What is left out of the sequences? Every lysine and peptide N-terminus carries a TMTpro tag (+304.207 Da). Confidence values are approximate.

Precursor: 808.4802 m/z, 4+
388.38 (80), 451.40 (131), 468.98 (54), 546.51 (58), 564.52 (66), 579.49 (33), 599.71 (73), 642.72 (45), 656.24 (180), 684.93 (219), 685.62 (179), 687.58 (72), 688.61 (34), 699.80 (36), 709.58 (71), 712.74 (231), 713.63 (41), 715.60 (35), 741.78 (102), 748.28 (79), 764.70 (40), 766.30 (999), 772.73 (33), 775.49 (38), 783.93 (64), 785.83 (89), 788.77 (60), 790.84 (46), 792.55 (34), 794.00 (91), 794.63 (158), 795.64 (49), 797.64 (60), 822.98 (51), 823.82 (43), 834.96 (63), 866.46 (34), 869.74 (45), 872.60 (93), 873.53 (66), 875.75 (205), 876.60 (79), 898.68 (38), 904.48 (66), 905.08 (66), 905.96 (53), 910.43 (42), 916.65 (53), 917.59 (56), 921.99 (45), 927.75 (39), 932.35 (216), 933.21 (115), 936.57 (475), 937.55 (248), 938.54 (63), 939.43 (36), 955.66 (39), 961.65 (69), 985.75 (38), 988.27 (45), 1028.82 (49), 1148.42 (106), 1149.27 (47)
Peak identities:
451.40 → y1 +K
936.57 → y5
684.93 → y6++ +K
741.78 → y7++ +L
687.58 → b4
656.24 → b11++
712.74 → b12++ +I
794.00 → b13++ +Y
875.75 → b14++ +Y
932.35 → b15++ +L
1148.42 → b16++ +K
546.51 → a3
688.61 → b4 iso1
937.55 → y5 iso1
Match: GVLLPGALDGIIYYLKPDWSK (90%)
Mods: only the fixed ones | Chemical formula: C136[13C]21H247N27[15N]6O38 | Share of listed intensity explained: 38% | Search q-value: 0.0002 | From protein: Sodium- and chloride-dependent creatine transporter 1 (SLC6A8, P48029) | Position in protein: 279-299 | Taxon: Homo sapiens | Precursor neutral mass: 3229.892 Da | Order taken from the database: G1-L4, P5-I11, P17-S20

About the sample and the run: organism=Homo sapiens. Conditions of this sample: strain: HEK293T; material: cultured cells; extract: AHA-labelled newly synthesized proteins, streptavidin enrichment. The peptides result from digestion with trypsin. Mass spectrometer Orbitrap Fusion Lumos, fragmentation CID. The fragment scans are low resolution (about ±0.5 m/z).